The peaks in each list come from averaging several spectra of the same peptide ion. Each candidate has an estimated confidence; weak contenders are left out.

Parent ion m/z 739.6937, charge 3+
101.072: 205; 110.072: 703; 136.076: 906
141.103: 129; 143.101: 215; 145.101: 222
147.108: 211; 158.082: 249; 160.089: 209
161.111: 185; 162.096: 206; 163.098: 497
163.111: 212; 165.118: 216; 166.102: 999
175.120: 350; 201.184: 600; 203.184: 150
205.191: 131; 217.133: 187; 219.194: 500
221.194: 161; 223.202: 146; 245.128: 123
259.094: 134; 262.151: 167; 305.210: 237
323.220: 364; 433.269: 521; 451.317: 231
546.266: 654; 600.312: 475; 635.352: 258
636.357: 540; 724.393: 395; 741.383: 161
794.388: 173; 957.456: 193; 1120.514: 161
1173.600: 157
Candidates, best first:
1) [iTRAQ8plex]-QYQPFEYYGHPQAER (99%)
Mods: an iTRAQ 8-plex tag on the N-terminus | Molecular formula: C95[13C]7H141N26[15N]O29 | Calculated mass: 2216.0594 Da | Matched intensity: 34% | Protein: Probable pyruvate-flavodoxin oxidoreductase (ydbK, P52647) | Species: Escherichia coli
Explained peaks: 101.072 (imm Q), 110.072 (imm H), 136.076 (imm Y), 175.120 (y1), 305.210 (cleaved tag), 433.269 (b1), 600.312 (y5), 724.393 (b3), 794.388 (y7), 957.456 (y8), 1120.514 (y9)

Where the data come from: The analysed material came from Escherichia coli. Fragmentation | HCD.